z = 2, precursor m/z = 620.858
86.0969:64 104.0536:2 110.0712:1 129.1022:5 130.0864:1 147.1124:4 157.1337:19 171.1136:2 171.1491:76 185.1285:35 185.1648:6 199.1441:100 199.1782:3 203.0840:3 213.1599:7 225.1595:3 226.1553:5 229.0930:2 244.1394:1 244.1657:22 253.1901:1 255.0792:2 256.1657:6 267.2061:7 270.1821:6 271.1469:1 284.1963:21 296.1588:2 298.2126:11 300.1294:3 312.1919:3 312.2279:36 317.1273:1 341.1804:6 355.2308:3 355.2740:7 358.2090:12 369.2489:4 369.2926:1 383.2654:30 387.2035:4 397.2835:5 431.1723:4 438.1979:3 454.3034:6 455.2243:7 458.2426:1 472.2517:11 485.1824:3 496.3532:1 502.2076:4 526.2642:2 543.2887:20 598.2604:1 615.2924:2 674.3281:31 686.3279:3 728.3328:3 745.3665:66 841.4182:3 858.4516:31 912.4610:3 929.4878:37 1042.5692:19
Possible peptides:
1) VVIAIAMANNPK	0.99
Modified residues: none; Monoisotopic mass: 1239.7009 Da; Matched intensity: 92%; Backbone bonds with an ion: 10 of 11; Observed mass: 1239.701 Da; Order not shown by the fragments: none
Annotation: y1 (147.1124), y2 (244.1657), y3 (358.2090), y4 (472.2517), y5 (543.2887), y6 (674.3281), y7 (745.3665), y8 (858.4516), y9 (929.4878), y10 (1042.5692), b2 (199.1441), b3 (312.2279), b4 (383.2654), b5 (496.3532), y1-H2O (129.1022), y1-NH3 (130.0864), y2-H2O (226.1553), y3-NH3 (341.1804), y4-NH3 (455.2243), y5-NH3 (526.2642), y7-NH3 (728.3328), y8-NH3 (841.4182), y9-NH3 (912.4610), a2 (171.1491), internal IA-CO (157.1337), internal IA (185.1285), internal VI-CO (185.1648), internal AM (203.0840), internal VI (213.1599), internal NN (229.0930), internal AIA (256.1657), internal VIA (284.1963), internal IAI (298.2126), internal ANN (300.1294), internal MAN (317.1273), internal IAIA (369.2489), internal AIAM (387.2035), internal VIAI (397.2835), internal MANN (431.1723), L/I immonium (86.0969), M immonium (104.0536)

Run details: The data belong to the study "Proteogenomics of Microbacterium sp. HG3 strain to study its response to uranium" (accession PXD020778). The sample under study is from Microbacterium sp. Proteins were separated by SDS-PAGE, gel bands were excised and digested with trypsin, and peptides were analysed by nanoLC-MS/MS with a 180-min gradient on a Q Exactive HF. Conditions of this sample: strain: HG3. Peptides were generated by digestion with trypsin. Run on Q Exactive HF.